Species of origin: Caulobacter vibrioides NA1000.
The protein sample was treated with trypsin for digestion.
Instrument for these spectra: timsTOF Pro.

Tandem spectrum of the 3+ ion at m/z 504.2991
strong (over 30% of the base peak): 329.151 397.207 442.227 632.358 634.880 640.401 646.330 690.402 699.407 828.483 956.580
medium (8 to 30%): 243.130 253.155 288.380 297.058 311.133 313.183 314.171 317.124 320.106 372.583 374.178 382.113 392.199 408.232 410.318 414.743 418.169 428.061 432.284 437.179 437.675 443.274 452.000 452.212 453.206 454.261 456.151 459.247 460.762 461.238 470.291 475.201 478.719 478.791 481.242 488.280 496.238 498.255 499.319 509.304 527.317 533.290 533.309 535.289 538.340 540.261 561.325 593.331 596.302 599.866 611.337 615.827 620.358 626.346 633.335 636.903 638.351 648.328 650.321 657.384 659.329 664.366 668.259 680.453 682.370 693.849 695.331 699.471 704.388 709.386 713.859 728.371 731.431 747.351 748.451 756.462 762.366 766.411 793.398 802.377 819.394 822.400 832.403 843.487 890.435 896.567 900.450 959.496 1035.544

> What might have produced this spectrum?
#1 LEAQLKPVAETLAK 0.99

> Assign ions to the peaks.
828.48 (y8), 690.40 (y13-H2O++), 632.36 (y6), 634.88 (y12++), 699.41 (y13++), 956.58 (y9), 397.21 (PVAE internal), 442.23 (b4), 611.34 (PVAETL internal), 731.43 (y7), 314.17 (b3), 243.13 (b2), 561.33 (y5), 432.28 (y4), 498.26 (PVAET internal), 414.74 (y8++), 478.79 (y9++)

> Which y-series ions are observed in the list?
y4, y5, y6, y7, y8, y9, y12 and y13.

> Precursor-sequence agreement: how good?
The m/z should be 504.2995 in theory, so the error is -0.8 ppm.